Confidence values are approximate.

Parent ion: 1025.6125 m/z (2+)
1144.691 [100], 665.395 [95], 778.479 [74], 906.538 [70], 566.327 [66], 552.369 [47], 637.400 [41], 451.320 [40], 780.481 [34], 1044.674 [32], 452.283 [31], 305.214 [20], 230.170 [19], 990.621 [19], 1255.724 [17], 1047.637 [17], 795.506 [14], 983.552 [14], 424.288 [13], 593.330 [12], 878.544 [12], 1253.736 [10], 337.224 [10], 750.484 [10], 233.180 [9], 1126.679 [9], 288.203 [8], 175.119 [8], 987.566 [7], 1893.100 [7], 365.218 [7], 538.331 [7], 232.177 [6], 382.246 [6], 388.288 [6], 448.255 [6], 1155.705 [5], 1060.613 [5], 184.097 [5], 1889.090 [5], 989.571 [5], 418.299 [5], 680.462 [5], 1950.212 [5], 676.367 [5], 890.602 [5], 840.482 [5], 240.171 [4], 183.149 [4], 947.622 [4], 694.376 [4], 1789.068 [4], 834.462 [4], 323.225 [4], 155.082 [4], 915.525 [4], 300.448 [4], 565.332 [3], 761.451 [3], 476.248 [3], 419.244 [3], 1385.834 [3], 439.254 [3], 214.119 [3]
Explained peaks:
1144.691	y7
665.395	b3
778.479	b4
906.538	b5
566.327	b2
552.369	y2
637.400	a3
451.320	y1
780.481	y3
452.283	b1
305.214	tag ion
990.621	y5
1255.724	y8-NH3
1047.637	y6
424.288	a1
593.330	internal-PGPIK[Succinyl]
878.544	a5
750.484	a4
1126.679	y7-H2O
365.218	internal-PGPI
538.331	a2
1060.613	b7
694.376	internal-PGPIK[Succinyl]T
155.082	internal-PG
761.451	b4-NH3
1385.834	y9
439.254	internal-PIK[Succinyl]
214.119	internal-NV
Shortlist:
  [TMTpro]-FNVIQPGPIK[Succinyl]TK[TMTpro] - 0.90
Modified residues: a TMTpro tag on the N-terminus, succinylation on K10 and a TMTpro tag on K12
Formula: C83[13C]14H158N18[15N]4O25
Error: -0.7 ppm
Backbone bonds with an ion: 10 of 11
Taxon: Homo sapiens
Neutral mass: 2049.210 Da

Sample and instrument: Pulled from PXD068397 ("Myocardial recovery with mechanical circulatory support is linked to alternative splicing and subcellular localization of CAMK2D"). The sample is from Homo sapiens. The protease here was trypsin. Measured on Q Exactive HF-X. Where isotope peaks gave a fragment's charge, it was converted to its singly charged m/z.